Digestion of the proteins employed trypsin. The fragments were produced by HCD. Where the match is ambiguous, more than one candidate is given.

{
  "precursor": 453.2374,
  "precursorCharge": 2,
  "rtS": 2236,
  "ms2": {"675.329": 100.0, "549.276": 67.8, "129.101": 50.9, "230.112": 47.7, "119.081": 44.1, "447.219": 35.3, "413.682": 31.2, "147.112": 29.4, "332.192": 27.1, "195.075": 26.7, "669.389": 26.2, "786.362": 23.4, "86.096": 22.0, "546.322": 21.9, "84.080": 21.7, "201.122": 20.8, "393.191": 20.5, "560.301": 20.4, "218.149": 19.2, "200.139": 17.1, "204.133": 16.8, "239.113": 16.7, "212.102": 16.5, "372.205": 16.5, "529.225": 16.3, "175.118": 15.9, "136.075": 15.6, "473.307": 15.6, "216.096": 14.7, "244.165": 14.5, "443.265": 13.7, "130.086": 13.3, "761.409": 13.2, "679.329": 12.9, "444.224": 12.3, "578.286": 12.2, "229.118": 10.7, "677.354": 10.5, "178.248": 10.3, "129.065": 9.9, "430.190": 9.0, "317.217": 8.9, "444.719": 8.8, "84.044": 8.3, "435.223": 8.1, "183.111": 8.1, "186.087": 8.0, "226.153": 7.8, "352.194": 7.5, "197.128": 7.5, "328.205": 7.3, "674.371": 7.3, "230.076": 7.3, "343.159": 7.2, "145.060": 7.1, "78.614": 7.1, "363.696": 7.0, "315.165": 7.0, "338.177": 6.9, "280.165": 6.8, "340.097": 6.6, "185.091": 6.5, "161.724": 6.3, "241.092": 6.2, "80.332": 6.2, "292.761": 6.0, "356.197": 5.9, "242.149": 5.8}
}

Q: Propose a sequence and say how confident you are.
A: GSSQTQLGK
Confidence: confident, 99%

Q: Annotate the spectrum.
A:
147.112  y1
204.133  y2
317.217  y3
546.322  y5
761.409  y7
145.060  b2
129.101  y1-H2O
130.086  y1-NH3
372.205  y7-H2O 2+
444.719  precursor-NH3 2+
84.044  immonium Q-NH3
84.080  immonium K-NH3
86.096  immonium L/I

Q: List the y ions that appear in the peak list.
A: y1, y2, y3, y5 and y7.

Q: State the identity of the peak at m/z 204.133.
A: The peak at m/z 204.133 comes from y2, that is, the last 2 residues (GK), charge 1+.

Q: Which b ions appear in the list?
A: b2.